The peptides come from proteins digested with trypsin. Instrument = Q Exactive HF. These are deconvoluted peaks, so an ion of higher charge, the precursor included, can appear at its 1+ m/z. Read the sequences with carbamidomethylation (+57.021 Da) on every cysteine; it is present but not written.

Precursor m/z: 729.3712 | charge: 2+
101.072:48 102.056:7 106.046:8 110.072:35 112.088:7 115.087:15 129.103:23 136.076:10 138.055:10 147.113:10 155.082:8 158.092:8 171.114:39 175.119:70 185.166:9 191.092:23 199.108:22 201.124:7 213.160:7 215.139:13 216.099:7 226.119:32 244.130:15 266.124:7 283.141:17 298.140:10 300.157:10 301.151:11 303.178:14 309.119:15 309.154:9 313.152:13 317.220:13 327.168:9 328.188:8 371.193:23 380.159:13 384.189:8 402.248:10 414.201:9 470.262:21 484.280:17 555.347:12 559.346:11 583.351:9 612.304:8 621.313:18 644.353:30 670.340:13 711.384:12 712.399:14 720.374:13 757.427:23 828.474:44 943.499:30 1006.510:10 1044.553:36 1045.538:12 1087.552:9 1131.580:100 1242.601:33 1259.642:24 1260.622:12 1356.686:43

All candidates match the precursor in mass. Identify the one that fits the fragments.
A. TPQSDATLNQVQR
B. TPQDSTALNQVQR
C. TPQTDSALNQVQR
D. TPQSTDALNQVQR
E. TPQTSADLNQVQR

Best fit: D

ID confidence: firm, 99%
Ion assignments: imm. Q = 101.072, imm. R-NH3 = 112.088, y1-NH3 = 158.092, a2 = 171.114, y1 = 175.119, b2 = 199.108, int. QS = 216.099, int. PQ = 226.119, int. DAL = 300.157, y2 = 303.178, b3-H2O = 309.154, int. PQS = 313.152, b3 = 327.168, y3 = 402.248, b4 = 414.201, y11-H2O^2 = 621.313, y5 = 644.353, y12-NH3^2 = 670.340, precursor-H2O^2 = 720.374, y6 = 757.427, y7 = 828.474, y8 = 943.499, y9 = 1044.553, y10 = 1131.580, y11-NH3 = 1242.601, y11 = 1259.642, y12 = 1356.686